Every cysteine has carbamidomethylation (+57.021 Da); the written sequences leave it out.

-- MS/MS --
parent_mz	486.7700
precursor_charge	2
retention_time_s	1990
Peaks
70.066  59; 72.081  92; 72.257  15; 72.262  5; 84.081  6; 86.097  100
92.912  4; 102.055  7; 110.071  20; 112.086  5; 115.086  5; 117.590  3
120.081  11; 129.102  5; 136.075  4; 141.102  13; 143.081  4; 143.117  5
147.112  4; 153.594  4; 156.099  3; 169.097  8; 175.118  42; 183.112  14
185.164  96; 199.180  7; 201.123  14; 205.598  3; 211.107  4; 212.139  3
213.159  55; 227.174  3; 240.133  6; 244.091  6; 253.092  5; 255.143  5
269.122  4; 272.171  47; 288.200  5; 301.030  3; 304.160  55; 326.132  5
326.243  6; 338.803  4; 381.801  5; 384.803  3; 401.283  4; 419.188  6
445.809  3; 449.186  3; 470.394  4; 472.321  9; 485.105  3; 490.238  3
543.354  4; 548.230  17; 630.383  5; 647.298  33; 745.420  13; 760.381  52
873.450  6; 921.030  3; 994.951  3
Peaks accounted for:
mz,ion
86.097,imm. L/I
185.164,a2
72.081,imm. V
213.159,b2
304.160,y2
760.381,y6
175.118,y1
647.298,y5
548.230,y4
102.055,imm. E
199.180,int LL-CO
419.188,y3
326.243,b3
112.086,imm. R-NH3
227.174,int LL
Peptide call: VLLVEDER
ID confidence: 0.99
Next best: n/a
Monoisotopic mass: 971.5288 Da | Intensity explained: 61% | Cleavages seen: 6 of 7 | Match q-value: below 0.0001 | Protein: Sigma-54 dependent transcriptional regulator (atoC, A0A0K2GEN3) | Protein positions: 5-12 | Observed mass: 971.525 Da | Residues whose order the peaks leave open: V1-L2

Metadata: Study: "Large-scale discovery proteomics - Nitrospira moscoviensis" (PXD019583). Species sampled: Nitrospira moscoviensis. Experimental condition: run type: fraction series; strain: M-1; genome: NZ_CP011801.1; material: cells; medium: NOB mineral salts medium with nitrite; setting: membrane bioreactor, steady state; extract: soluble protein fraction, high pH reversed-phase fractionated; fraction: high pH fraction 8. The proteins underwent trypsin digestion. Instrument used: Q Exactive.